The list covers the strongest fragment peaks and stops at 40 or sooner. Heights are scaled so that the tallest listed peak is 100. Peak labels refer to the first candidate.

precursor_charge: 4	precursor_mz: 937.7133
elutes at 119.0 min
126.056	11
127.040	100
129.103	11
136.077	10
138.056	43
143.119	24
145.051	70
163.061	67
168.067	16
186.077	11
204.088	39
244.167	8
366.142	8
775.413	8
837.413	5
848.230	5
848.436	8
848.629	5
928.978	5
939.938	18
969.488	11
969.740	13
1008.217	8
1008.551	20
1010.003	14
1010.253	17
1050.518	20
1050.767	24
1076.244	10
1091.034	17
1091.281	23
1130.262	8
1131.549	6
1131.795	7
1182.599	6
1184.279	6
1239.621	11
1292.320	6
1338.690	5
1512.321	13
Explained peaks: 775.413 = y7 | 1182.599 = y10 | 1239.621 = y11 | 1338.690 = y12 | 143.119 = a1 | 136.077 = Y immonium
Best match: [Carbamidomethyl]-LPEQQQQPGSQGQEHETTVHIVGPFYSVQSAQR
Est. probability: 10%
Could also be: LPEQQQQPGSQGQEH[Carbamidomethyl]ETTVHIVGPFYSVQSAQR (prob. 5%); LPEQQQQPGSQGQEHETTVH[Carbamidomethyl]IVGPFYSVQSAQR (prob. 5%)
The site of the modification is ambiguous.

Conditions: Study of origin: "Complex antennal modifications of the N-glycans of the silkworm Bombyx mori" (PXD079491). Origin (species): Bombyx mori. Conditions of this sample: extract: HILIC glycopeptide enrichment, trypsin in-solution digest. Protease used: trypsin. Fragment spectra were generated by HCD and measured on Q Exactive HF.